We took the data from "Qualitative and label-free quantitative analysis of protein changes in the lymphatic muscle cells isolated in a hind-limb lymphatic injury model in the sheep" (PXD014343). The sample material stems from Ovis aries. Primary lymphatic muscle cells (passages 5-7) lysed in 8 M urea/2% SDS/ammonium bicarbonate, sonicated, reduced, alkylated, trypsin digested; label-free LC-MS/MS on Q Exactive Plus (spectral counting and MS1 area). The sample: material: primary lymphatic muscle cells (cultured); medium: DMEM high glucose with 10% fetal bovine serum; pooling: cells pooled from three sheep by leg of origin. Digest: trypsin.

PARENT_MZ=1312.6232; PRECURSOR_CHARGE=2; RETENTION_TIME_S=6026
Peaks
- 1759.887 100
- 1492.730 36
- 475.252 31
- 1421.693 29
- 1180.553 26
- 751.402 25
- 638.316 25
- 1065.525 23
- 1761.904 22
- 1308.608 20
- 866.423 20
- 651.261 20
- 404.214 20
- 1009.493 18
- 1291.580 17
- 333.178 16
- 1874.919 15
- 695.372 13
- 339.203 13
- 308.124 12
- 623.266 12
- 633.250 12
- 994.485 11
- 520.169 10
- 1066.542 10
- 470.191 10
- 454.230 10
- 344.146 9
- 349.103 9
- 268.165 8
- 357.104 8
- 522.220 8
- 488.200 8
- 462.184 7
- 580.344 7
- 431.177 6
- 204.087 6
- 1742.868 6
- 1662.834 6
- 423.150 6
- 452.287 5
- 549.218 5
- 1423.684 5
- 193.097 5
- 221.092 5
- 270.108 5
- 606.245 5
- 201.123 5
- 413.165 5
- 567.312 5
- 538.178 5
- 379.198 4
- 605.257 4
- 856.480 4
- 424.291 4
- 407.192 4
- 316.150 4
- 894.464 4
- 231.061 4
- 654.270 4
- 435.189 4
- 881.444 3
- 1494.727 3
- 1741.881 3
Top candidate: DDLSGYVDPGLALQDAQDLYAAGEK 99%
Calculated monoisotopic mass: 2623.2290 Da; Precursor mass error: +1.1 ppm; Backbone bonds with an ion: 20 of 24; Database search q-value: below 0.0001; Precursor neutral mass: 2623.232 Da
Peaks accounted for: 333.178 = y3 | 404.214 = y4 | 475.252 = y5 | 638.316 = y6 | 751.402 = y7 | 866.423 = y8 | 994.485 = y9 | 1065.525 = y10 | 1180.553 = y11 | 1308.608 = y12 | 1421.693 = y13 | 1492.730 = y14 | 1662.834 = y16 | 1759.887 = y17 | 1874.919 = y18 | 231.061 = b2 | 344.146 = b3 | 431.177 = b4 | 488.200 = b5 | 651.261 = b6 | 1291.580 = y12-NH3 | 1741.881 = y17-H2O | 1742.868 = y17-NH3 | 413.165 = b4-H2O | 470.191 = b5-H2O | 633.250 = b6-H2O | 316.150 = a3 | 623.266 = a6 | 193.097 = int. GY-CO | 201.123 = int. LS | 221.092 = int. GY | 268.165 = int. PGL | 270.108 = int. DPG | 308.124 = int. SGY | 339.203 = int. PGLA | 407.192 = int. SGYV | 435.189 = int. GYVD | 452.287 = int. PGLAL | 580.344 = int. PGLALQ